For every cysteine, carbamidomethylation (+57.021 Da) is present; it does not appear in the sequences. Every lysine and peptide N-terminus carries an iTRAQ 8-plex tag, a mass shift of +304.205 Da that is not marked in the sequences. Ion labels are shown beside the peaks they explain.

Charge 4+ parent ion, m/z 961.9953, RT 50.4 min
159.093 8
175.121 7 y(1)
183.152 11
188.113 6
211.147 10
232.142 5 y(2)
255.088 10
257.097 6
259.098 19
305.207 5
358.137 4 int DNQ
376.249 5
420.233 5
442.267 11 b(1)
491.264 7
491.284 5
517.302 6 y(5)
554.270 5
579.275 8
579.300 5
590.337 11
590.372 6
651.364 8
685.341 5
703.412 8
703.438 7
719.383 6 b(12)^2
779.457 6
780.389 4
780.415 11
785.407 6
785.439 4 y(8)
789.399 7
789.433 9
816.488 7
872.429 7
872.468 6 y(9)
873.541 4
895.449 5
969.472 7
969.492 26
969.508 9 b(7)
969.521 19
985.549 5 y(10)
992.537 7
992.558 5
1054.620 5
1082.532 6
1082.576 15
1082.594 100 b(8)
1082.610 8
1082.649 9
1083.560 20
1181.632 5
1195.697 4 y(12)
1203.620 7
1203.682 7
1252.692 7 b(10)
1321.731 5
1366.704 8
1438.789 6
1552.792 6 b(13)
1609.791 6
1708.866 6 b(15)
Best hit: HAGDLGNIVANADGVAEATIVDNQIPLSGPNSVVGR
P(correct): 90%
Chemical formula: C157[13C]7H270N49[15N]O56
Theoretical neutral mass: 3844.0022 Da
Share of listed intensity explained: 33%
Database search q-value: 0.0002
Neutral mass: 3843.952 Da
Residues whose order the peaks leave open: A2-N7, V9-A10, N11-A12, G14-V15, A16-Q24, I25-P26, G29-N31, S32-V34

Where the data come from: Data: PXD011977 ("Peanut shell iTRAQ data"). Source organism: Arachis hypogaea. Conditions of this sample: run type: fraction series; material: shell; extract: high-pH reversed-phase peptide fraction; itraq channels: mixed treatment conditions. The peptides result from digestion with trypsin. Instrument of acquisition: TripleTOF 5600.